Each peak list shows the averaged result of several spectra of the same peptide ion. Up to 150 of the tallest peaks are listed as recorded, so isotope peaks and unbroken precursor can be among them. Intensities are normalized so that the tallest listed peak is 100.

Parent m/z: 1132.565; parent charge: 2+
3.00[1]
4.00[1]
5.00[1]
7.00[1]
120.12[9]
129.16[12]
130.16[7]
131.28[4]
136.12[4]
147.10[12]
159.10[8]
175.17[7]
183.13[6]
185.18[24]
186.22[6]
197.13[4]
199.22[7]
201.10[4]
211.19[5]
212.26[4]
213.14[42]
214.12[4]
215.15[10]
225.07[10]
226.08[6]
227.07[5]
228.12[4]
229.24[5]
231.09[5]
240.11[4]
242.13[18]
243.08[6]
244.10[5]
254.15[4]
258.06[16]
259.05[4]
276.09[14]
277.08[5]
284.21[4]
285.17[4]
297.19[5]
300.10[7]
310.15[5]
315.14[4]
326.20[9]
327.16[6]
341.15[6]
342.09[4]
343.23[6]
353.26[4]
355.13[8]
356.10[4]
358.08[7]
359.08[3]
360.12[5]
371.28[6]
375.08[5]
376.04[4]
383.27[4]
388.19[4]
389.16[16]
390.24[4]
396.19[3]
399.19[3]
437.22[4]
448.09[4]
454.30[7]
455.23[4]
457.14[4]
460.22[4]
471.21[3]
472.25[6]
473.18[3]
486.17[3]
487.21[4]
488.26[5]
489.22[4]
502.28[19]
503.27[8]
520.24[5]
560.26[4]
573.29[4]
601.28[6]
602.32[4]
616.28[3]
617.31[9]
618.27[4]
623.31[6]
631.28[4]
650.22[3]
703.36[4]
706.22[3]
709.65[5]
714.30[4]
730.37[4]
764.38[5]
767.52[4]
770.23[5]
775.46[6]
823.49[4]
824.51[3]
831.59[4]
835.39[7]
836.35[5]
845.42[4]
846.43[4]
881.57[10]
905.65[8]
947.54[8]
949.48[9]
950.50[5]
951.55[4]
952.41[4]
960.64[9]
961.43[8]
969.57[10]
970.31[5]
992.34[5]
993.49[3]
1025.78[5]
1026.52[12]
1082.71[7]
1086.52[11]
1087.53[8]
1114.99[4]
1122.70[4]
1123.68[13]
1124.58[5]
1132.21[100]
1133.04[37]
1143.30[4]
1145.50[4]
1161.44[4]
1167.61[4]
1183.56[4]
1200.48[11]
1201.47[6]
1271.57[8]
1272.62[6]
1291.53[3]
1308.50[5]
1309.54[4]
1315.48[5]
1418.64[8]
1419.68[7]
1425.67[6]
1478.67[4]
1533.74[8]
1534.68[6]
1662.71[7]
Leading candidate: VLIQFEDFAN[Deamidated]HNAFDLLEK - 0.65 / VLIQFEDFANHN[Deamidated]AFDLLEK - 0.35
From protein: NADP-dependent malic enzyme, chloroplastic (MOD1, P16243) | Organism: Zea mays
Ion assignments (first sequence): Imm-F at 120.12 | y1 at 147.10 | a2 at 185.18 | b2 at 213.14 | y2-H2O at 258.06 | y2 at 276.09 | b3 at 326.20 | y3 at 389.16 | y3 13C at 390.24 | b4-NH3 at 437.22 | b4 at 454.30 | y4 at 502.28 | y4 13C at 503.27 | a5 at 573.29 | b5 at 601.28 | y5 at 617.31 | y5 13C at 618.27 | b6 at 730.37 | y6 at 764.38 | y7 at 835.39 | y7 13C at 836.35 | b7 at 845.42 | y8 at 949.48 | y8 13C at 950.50 | b8 at 992.34 | b8 13C at 993.49 | y17 2+ at 1026.52 | y9 at 1086.52 | y9 13C at 1087.53 | precursor-H2O 2+ at 1123.68 | y10-H2O at 1183.56 | y11 at 1272.62 | y12 at 1419.68 | y13 at 1534.68

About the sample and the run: The sample derives from Zea mays. Fragmentation | HCD. Fragment m/z values are accurate only to about 0.5.